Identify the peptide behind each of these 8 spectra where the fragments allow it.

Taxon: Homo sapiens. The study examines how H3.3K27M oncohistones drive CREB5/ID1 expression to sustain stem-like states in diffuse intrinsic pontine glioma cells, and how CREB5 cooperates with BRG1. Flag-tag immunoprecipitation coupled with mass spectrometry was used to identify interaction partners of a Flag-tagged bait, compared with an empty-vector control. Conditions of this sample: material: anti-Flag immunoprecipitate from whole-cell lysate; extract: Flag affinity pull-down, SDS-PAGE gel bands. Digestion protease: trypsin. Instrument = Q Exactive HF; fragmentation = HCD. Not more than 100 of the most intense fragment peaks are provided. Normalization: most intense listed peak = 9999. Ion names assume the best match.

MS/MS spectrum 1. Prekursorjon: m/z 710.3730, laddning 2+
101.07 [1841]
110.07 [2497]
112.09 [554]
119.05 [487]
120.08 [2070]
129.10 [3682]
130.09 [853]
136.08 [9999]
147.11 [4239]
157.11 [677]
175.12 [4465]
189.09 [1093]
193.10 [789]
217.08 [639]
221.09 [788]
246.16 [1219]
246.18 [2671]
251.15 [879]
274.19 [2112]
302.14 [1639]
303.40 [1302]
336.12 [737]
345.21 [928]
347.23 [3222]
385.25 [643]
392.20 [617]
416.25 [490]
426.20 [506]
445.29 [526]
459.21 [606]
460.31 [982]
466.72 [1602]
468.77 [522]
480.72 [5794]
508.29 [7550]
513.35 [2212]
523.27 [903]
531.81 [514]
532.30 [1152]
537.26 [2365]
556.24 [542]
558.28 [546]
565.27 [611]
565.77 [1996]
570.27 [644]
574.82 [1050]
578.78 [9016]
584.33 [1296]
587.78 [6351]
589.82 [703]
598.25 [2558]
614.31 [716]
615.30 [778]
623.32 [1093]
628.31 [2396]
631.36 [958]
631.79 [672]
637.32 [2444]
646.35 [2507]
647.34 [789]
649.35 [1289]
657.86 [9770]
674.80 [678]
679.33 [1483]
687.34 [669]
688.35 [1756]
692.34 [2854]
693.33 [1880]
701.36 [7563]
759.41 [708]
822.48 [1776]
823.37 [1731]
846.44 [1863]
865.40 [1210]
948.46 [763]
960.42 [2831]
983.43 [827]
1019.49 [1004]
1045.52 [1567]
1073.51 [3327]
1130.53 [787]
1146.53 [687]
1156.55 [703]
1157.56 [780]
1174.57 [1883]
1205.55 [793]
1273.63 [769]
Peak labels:
| m/z | ion |
|---|---|
| 578.78 | b(11)-18^2 |
| 701.36 | p-18^2 |
| 587.78 | b(11)^2 |
| 480.72 | b(9)^2 |
| 147.11 | y(1) |
| 129.10 | y(1)-18 |
| 1073.51 | b(10) |
| 347.23 | y(3) |
| 960.42 | b(9) |
| 246.18 | y(2) |
| 646.35 | y(12)-17^2 |
| 110.07 | Imm-H |
| 637.32 | b(12)^2 |
| 628.31 | b(12)-18^2 |
| 537.26 | b(10)^2 |
| 1174.57 | b(11) |
| 101.07 | Imm-Q |
| 822.48 | y(8) |
| 823.37 | b(8) |
| 1045.52 | a(10) |
| 460.31 | y(4) |
| 251.15 | int HL |
| 130.09 | y(1)-17 |
| 1157.56 | b(11)-18 13C |
| 1273.63 | b(12) |
| 1156.55 | b(11)-18 |
| 112.09 | Imm-R-17 |
Candidate: (-18.01)-EDSQRPGAHLTVK, 0.60

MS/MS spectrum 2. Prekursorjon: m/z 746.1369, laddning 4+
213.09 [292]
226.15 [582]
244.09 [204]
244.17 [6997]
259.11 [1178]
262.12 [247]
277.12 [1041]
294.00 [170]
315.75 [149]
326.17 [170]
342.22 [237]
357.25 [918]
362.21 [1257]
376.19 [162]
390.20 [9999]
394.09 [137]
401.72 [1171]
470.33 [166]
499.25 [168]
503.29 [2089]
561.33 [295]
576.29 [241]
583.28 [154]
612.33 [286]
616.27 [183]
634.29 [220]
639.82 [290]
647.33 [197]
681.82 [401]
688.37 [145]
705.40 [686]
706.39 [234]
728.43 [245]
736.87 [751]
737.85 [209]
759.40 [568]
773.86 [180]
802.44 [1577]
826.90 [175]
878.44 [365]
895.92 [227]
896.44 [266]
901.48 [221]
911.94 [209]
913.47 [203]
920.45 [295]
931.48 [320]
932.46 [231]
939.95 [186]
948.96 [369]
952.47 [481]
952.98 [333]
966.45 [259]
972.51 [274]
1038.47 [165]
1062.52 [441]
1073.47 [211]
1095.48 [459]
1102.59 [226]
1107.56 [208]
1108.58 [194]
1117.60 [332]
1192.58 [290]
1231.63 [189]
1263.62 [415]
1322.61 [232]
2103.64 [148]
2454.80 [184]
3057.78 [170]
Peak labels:
| m/z | ion |
|---|---|
| 802.44 | y(8) |
| 401.72 | y(8)^2 |
| 705.40 | y(7) |
| 759.40 | b(8) |
| 1062.52 | y(21)^2 |
| 1263.62 | y(12) |
| 948.96 | y(18)^2 |
| 931.48 | y(9) |
| 561.33 | y(5) |
| 920.45 | y(17)^2 |
| 1192.58 | y(11) |
| 612.33 | b(7) |
| 972.51 | b(11) |
| 911.94 | y(17)-17^2 |
| 913.47 | y(9)-18 |
| 939.95 | y(18)-18^2 |
| 499.25 | b(6) |
| 688.37 | y(7)-17 |
Candidate: AAGGIELFVGGIGPDGH(+57.02)IAFNEPGSSLVSR, 0.30; or AAGGIELFVGGIGPD(+57.02)GHIAFNEPGSSLVSR, 0.10
These differ only in where the modification sits.

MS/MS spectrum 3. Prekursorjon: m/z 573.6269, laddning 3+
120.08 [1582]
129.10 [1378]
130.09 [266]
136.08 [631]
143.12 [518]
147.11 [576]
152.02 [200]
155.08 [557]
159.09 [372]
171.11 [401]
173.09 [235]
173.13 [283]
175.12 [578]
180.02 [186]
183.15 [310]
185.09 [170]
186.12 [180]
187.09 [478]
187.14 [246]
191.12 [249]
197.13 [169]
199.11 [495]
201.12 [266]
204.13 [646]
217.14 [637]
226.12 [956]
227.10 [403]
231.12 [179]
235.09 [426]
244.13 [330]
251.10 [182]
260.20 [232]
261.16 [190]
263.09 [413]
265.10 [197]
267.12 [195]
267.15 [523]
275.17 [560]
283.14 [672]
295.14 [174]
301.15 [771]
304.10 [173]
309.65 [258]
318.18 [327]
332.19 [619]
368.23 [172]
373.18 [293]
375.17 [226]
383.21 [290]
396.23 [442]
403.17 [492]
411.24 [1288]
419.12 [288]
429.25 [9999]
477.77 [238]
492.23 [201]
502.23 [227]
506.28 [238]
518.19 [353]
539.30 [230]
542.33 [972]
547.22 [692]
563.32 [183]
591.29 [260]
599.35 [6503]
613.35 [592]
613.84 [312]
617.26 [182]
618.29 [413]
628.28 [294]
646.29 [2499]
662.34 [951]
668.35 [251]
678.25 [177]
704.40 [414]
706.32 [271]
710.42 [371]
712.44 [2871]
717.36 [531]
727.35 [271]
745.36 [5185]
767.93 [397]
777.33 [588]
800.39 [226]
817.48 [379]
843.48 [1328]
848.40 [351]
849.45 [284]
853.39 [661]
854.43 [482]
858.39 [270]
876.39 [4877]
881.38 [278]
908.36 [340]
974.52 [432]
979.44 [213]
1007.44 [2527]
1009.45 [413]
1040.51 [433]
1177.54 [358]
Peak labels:
| m/z | ion |
|---|---|
| 429.25 | y(5) |
| 599.35 | y(7) |
| 745.36 | b(6) |
| 876.39 | b(7) |
| 712.44 | y(8) |
| 1007.44 | b(8) |
| 646.29 | b(5) |
| 129.10 | y(1)-18 |
| 843.48 | y(9) |
| 542.33 | y(6) |
| 226.12 | b(2)-18 |
| 547.22 | b(4) |
| 283.14 | int PGAG |
| 204.13 | y(2) |
| 332.19 | y(4) |
| 147.11 | y(1) |
| 275.17 | y(3) |
| 155.08 | int PG |
| 717.36 | a(6) |
| 143.12 | int IG-28 |
| 403.17 | int C(+57.02)E(+14.02)V |
| 974.52 | y(10) |
| 235.09 | int MM-28 |
| 263.09 | int MM |
| 618.29 | a(5) |
| 227.10 | b(2)-17 |
| 171.11 | int IG |
| 1177.54 | b(10) |
| 518.19 | int DC(+57.02)E(+14.02)V |
| 848.40 | a(7) |
| 244.13 | b(2) |
| 628.28 | b(5)-18 |
| 373.18 | b(6)^2 |
| 419.12 | int DC(+57.02)E(+14.02) |
| 727.35 | b(6)-18 |
| 858.39 | b(7)-18 |
| 130.09 | y(1)-17 |
| 502.23 | int C(+57.02)E(+14.02)VV |
| 979.44 | a(8) |
| 186.12 | y(2)-18 |
| 231.12 | int VM |
| 304.10 | int C(+57.02)E(+14.02) |
Candidate: KDC(+57.02)E(+14.02)VVMMIGLPGAGK, 0.85
Cleavages seen: 13 of 15

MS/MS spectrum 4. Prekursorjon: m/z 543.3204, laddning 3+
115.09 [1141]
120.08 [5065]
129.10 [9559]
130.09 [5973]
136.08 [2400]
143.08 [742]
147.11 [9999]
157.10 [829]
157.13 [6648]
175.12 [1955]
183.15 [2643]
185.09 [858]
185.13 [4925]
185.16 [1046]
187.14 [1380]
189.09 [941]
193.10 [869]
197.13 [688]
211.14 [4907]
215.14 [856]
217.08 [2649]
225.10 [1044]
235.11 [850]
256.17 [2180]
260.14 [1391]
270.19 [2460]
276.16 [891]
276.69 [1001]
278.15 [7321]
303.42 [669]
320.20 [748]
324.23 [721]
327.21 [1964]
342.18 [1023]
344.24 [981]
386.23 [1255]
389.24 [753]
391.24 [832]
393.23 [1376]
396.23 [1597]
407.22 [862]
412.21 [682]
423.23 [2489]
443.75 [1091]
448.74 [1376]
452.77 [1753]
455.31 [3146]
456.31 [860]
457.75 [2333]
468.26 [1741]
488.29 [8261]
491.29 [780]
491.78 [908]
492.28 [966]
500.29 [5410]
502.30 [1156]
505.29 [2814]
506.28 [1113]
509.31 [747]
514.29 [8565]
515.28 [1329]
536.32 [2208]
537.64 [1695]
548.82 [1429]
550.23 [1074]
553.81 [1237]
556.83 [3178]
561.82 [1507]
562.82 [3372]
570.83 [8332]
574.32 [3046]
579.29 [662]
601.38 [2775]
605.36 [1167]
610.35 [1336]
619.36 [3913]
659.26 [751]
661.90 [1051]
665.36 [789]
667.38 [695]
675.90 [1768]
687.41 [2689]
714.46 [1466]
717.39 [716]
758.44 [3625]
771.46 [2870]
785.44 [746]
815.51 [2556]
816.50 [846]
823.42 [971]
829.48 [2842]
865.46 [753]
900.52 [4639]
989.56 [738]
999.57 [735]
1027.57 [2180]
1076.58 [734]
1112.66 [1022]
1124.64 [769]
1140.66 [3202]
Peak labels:
| m/z | ion |
|---|---|
| 147.11 | y(1) |
| 129.10 | y(1)-18 |
| 514.29 | b(9)^2 |
| 570.83 | b(10)^2 |
| 488.29 | y(4) |
| 278.15 | y(2) |
| 130.09 | y(1)-17 |
| 211.14 | int IP |
| 619.36 | b(11)^2 |
| 1140.66 | b(10) |
| 455.31 | b(4) |
| 505.29 | b(9)-18^2 |
| 601.38 | y(5) |
| 183.15 | int IP-28 |
| 815.51 | y(7) |
| 457.75 | b(8)^2 |
| 1027.57 | b(9) |
| 327.21 | b(3) |
| 675.90 | b(12)^2 |
| 537.64 | p-17^3 |
| 561.82 | b(10)-18^2 |
| 714.46 | y(6) |
| 260.14 | y(2)-18 |
| 187.14 | int TI-28 |
| 448.74 | b(8)-18^2 |
| 610.35 | b(11)-18^2 |
| 342.18 | int PLM |
| 1112.66 | a(10) |
| 276.69 | b(5)^2 |
| 407.22 | b(7)^2 |
| 185.09 | int PS |
| 215.14 | int TI |
| 391.24 | y(3) |
| 157.10 | int PS-28 |
| 491.29 | y(13)^3 |
| 320.20 | b(6)^2 |
| 989.56 | y(8) |
| 999.57 | a(9) |
| 1076.58 | y(9) |
| 324.23 | int IIP |
| 667.38 | b(12)-17^2 |
| 197.13 | int TI-18 |
Candidate: RGLKPSC(+71.04)TIIPLMK, 0.90
Cleavages seen: 12 of 13

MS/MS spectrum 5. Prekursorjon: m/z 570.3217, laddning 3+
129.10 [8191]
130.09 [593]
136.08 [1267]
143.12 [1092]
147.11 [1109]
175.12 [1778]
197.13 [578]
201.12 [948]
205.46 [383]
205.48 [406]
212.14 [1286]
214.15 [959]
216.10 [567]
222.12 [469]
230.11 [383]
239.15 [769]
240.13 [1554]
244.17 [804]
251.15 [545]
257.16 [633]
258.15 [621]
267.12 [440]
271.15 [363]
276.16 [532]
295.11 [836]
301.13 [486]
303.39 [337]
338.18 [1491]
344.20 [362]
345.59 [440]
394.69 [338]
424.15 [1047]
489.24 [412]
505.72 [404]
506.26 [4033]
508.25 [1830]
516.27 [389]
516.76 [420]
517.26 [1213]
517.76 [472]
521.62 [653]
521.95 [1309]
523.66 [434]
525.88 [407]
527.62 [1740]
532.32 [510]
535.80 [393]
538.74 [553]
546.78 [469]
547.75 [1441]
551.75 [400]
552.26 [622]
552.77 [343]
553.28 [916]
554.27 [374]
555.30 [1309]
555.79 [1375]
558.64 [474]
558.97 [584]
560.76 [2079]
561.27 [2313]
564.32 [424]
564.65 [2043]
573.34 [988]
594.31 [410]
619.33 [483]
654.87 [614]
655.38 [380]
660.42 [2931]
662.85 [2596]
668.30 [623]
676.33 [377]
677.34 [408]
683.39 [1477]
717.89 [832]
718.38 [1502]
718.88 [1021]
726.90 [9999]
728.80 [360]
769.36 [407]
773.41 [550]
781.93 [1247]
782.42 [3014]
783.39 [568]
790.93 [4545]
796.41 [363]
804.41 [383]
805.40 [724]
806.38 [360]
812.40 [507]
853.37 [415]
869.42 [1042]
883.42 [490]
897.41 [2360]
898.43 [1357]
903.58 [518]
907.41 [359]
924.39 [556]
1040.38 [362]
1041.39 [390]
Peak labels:
| m/z | ion |
|---|---|
| 726.90 | y(13)^2 |
| 129.10 | y(1)-18 |
| 790.93 | y(14)^2 |
| 782.42 | y(14)-17^2 |
| 660.42 | y(5) |
| 564.65 | p-17^3 |
| 527.62 | y(14)^3 |
| 240.13 | b(2)-17 |
| 718.38 | y(13)-17^2 |
| 683.39 | y(12)^2 |
| 136.08 | Imm-Y |
| 781.93 | b(14)^2 |
| 147.11 | y(1) |
| 573.34 | y(10)^2 |
| 717.89 | y(13)-18^2 |
| 239.15 | b(2)-18 |
| 257.16 | b(2) |
| 654.87 | y(11)^2 |
| 130.09 | y(1)-17 |
| 773.41 | b(14)-17^2 |
| 903.58 | y(7) |
| 564.32 | p-18^3 |
| 516.76 | b(10)-17^2 |
| 516.27 | b(10)-18^2 |
| 806.38 | b(8) |
Candidate: KQSGYGGQTK(+14.02)PIFRK, 0.85
Cleavages seen: 8 of 14

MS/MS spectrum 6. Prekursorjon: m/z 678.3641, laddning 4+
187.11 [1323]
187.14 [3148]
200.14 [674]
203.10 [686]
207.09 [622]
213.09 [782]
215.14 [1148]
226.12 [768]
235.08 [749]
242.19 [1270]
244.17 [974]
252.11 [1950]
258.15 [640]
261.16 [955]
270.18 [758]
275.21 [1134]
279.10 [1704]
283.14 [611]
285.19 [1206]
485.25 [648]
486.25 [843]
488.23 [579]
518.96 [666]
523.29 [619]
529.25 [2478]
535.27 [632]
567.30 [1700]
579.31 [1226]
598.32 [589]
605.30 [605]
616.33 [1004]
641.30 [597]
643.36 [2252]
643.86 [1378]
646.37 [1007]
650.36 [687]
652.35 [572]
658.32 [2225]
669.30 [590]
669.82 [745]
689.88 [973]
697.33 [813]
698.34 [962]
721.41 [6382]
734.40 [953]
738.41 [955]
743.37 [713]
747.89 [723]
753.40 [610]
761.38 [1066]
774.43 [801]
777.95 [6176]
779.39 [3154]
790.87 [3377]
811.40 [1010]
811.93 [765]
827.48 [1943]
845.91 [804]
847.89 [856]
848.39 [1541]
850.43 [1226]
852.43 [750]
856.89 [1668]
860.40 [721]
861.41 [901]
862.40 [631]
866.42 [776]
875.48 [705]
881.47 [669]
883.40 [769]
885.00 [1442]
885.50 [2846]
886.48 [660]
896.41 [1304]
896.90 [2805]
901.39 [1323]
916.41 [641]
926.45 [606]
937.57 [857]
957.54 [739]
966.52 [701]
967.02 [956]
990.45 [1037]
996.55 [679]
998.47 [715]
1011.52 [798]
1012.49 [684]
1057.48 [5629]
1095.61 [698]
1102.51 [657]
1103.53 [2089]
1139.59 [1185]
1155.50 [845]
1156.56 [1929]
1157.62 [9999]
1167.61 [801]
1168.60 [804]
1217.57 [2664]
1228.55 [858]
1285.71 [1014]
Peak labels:
| m/z | ion |
|---|---|
| 1157.62 | y(10) |
| 721.41 | y(13)^2 |
| 777.95 | y(14)^2 |
| 1057.48 | b(8) |
| 779.39 | b(6) |
| 885.50 | y(16)^2 13C |
| 529.25 | b(8)^2 |
| 643.36 | y(11)^2 |
| 827.48 | y(15)^2 |
| 1156.56 | b(9) |
| 279.10 | int YD |
| 885.00 | y(16)^2 |
| 242.19 | int LK |
| 579.31 | y(10)^2 |
| 285.19 | b(2) |
| 1139.59 | y(10)-18 |
| 275.21 | y(2) |
| 761.38 | b(6)-18 |
| 1285.71 | y(11) |
| 646.37 | y(5) |
| 616.33 | b(5) |
| 967.02 | y(17)^2 13C |
| 774.43 | y(6) |
| 270.18 | int VLG |
| 875.48 | y(7) |
| 966.52 | y(17)^2 |
| 203.10 | int TT |
| 518.96 | y(14)^3 |
| 258.15 | b(4)^2 |
| 283.14 | int PNA |
| 598.32 | b(5)-18 |
Candidate: VK(+57.02)ETTYYDVLGVKPNATQEELKK, 0.50; or (+57.02)-VKETTYYDVLGVKPNATQEELKK, 0.15
These differ only in where the modification sits.

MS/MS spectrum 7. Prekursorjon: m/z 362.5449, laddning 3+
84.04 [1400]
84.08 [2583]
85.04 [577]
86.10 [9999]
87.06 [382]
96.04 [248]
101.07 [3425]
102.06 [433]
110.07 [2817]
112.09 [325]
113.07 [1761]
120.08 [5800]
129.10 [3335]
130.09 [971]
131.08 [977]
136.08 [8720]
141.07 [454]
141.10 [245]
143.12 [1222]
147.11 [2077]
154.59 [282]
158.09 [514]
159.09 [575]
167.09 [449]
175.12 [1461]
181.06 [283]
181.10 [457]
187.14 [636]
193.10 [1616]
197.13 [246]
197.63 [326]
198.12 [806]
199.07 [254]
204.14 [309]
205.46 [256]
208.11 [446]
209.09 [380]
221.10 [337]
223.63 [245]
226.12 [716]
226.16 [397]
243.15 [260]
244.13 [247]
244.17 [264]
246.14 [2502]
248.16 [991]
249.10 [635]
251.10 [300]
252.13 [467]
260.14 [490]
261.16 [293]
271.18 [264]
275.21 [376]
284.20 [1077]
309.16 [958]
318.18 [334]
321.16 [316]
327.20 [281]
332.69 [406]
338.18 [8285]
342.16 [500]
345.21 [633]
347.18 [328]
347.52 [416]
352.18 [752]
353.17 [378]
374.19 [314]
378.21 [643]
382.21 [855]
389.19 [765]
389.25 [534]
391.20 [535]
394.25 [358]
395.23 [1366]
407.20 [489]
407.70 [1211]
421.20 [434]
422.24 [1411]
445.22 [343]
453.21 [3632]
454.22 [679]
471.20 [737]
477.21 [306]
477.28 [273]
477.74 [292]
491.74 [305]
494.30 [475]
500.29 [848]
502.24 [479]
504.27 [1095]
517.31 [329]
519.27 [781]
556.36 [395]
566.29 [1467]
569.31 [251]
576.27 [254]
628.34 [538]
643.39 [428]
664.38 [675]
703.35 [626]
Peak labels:
| m/z | ion |
|---|---|
| 86.10 | Imm-L/I |
| 120.08 | Imm-F |
| 101.07 | a(1) |
| 129.10 | y(1)-18 |
| 84.08 | Imm-K-17 |
| 147.11 | y(1) |
| 422.24 | b(4) |
| 84.04 | Imm-Q-17 |
| 130.09 | y(1)-17 |
| 309.16 | b(3) |
| 500.29 | y(4)-17 |
| 198.12 | a(2) |
| 226.12 | b(2) |
| 664.38 | y(5) |
| 389.25 | y(3) |
| 208.11 | b(2)-18 |
| 332.69 | y(5)^2 |
| 87.06 | Imm-N |
| 209.09 | b(2)-17 |
| 275.21 | y(2) |
| 394.25 | a(4) |
| 517.31 | y(4) |
| 569.31 | b(5) |
Candidate: QPT(-18.01)IFQNKK, 0.75

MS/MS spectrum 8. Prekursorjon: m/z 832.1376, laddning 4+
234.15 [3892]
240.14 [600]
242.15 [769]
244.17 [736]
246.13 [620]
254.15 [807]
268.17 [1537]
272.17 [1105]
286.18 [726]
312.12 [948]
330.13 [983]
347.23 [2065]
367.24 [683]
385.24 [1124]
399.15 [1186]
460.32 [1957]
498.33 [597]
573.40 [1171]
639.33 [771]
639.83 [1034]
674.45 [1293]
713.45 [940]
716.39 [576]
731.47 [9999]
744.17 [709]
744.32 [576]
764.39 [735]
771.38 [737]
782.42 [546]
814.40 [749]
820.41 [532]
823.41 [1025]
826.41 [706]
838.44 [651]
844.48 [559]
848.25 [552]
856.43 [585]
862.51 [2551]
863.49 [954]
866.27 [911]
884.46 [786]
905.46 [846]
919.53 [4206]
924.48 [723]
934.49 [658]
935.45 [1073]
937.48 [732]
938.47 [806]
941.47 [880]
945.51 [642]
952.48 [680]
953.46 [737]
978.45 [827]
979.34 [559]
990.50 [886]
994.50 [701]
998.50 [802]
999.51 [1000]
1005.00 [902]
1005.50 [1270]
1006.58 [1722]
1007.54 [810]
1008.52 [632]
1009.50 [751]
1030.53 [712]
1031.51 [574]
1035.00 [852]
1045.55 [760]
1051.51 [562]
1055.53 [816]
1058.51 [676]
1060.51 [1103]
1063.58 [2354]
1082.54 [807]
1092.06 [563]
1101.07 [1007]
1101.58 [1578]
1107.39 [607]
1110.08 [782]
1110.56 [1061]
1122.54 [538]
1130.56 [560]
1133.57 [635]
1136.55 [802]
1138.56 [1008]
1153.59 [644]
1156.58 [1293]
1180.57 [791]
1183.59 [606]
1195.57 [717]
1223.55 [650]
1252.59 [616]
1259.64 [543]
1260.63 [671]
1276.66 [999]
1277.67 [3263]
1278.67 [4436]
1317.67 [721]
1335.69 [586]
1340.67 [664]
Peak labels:
| m/z | ion |
|---|---|
| 731.47 | y(7) |
| 1278.67 | y(14) |
| 919.53 | y(9) |
| 234.15 | y(2) |
| 862.51 | y(8) |
| 1063.58 | y(11) |
| 347.23 | y(3) |
| 460.32 | y(4) |
| 1006.58 | y(10) |
| 1101.58 | y(23)-17^2 |
| 674.45 | y(6) |
| 399.15 | b(4)-18 |
| 573.40 | y(5) |
| 385.24 | int GTLL |
| 639.83 | y(14)^2 |
| 1101.07 | y(23)-18^2 |
| 999.51 | y(21)-17^2 |
| 330.13 | b(3) |
| 312.12 | b(3)-18 |
| 713.45 | y(7)-18 |
| 866.27 | b(7) |
| 1110.08 | y(23)^2 |
| 242.15 | int LQ |
| 1317.67 | y(26)^2 |
| 1107.39 | b(9) |
| 1335.69 | y(15) |
| 716.39 | y(16)-17^2 |
| 979.34 | b(8) |
| 848.25 | b(7)-18 |
Candidate: EAESC(+57.02)DC(+71.04)LQGFQLTHSLGGGTGSGMGTLLISK, 0.20; or EAESC(+57.02)DC(+71.04)LQGFQLTHSLGGGTGSGMGTLLLSK, 0.20
Leucine and isoleucine cannot be told apart here.